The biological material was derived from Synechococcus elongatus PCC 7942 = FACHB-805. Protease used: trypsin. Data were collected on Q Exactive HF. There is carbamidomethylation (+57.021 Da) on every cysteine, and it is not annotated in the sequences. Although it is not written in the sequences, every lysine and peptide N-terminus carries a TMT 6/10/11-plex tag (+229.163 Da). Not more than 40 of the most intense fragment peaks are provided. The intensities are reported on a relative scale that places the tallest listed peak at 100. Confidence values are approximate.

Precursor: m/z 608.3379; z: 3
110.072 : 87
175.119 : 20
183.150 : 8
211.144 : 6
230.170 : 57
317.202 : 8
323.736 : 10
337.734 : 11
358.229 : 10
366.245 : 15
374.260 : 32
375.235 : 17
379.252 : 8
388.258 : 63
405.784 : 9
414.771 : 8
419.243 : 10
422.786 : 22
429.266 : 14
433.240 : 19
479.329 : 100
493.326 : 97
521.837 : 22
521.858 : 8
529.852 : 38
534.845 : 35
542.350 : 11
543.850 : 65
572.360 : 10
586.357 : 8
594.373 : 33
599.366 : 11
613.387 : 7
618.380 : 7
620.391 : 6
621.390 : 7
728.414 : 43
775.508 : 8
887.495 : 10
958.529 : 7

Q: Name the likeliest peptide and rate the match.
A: QAIADHAANLVDTVR, probability 99%

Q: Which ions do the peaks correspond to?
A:
- y1, 175.119
- y3, 375.235
- y8, 887.495
- y9, 958.529
- b1, 358.229
- b2, 429.266
- b3, 542.350
- b4, 613.387
- b5, 728.414
- b6 2+, 433.240
- immonium H, 110.072
- whole tag, 230.170

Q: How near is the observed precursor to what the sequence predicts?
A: With a calculated m/z of 608.3373, the error comes to +1.0 ppm.

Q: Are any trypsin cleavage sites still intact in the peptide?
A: Missed cleavages: none.